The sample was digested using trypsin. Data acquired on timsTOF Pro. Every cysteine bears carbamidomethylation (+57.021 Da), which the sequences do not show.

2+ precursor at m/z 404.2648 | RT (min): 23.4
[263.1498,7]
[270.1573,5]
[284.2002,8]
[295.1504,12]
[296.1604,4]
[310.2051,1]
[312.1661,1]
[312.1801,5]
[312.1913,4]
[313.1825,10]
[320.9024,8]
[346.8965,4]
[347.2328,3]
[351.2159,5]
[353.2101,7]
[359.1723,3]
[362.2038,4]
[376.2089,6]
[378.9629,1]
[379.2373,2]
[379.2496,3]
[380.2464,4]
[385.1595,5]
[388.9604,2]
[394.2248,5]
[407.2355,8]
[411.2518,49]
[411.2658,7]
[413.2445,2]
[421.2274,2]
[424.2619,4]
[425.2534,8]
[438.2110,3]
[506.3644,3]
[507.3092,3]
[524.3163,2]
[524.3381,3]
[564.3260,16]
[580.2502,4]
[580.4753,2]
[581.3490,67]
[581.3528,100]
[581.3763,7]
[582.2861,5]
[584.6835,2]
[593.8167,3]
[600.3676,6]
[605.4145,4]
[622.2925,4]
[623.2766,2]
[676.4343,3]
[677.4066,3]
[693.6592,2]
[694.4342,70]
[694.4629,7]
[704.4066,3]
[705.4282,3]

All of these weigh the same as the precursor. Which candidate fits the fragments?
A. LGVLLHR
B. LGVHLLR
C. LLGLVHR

Option C, LLGLVHR. Tally of matched b and y ions: 2 for A, 2 for B and 6 for C.

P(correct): 95%
Marked peaks:
581.3528,y5
694.4342,y6
411.2518,y3
564.3260,y5-17
295.1504,y2-17
284.2002,b3
312.1801,y2
394.2248,y3-17
524.3381,y4
677.4066,y6-17
507.3092,y4-17